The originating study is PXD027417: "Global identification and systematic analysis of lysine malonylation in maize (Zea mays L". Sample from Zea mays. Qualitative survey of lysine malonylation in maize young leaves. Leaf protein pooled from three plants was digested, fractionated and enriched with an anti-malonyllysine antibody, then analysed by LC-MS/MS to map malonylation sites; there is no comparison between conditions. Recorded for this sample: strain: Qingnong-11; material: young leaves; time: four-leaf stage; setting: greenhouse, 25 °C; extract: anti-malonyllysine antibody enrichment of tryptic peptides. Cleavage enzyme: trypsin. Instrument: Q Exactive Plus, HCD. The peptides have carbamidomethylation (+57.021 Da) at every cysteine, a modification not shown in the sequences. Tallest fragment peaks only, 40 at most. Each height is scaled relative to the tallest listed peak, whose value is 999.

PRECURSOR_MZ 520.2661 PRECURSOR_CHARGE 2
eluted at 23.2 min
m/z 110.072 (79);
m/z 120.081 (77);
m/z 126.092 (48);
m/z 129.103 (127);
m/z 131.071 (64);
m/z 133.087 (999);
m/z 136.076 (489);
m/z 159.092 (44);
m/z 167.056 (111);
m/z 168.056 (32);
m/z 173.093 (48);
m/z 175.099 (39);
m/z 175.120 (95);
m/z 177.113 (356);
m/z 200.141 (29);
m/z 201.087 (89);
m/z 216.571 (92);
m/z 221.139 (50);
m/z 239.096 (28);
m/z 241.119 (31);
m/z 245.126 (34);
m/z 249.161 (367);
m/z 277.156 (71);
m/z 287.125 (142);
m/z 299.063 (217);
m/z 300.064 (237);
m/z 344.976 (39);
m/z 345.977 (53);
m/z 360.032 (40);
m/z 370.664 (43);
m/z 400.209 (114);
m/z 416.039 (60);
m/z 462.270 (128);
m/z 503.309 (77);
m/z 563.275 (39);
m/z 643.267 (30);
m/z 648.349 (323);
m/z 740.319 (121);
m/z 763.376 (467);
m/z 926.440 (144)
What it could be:
- LYDWSLSR: high, 99%
Theoretical neutral mass: 1038.5134 Da | Precursor error: +4.0 ppm | Explained intensity: 38% | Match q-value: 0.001 | Measured neutral mass: 1038.518 Da
Fragment assignments: immonium Y = 136.076, immonium W = 159.092, y1 = 175.120, y2-NH3 = 245.126, a2 = 249.161, b2 = 277.156, y4 = 462.270, y5 = 648.349, y6 = 763.376, y7 = 926.440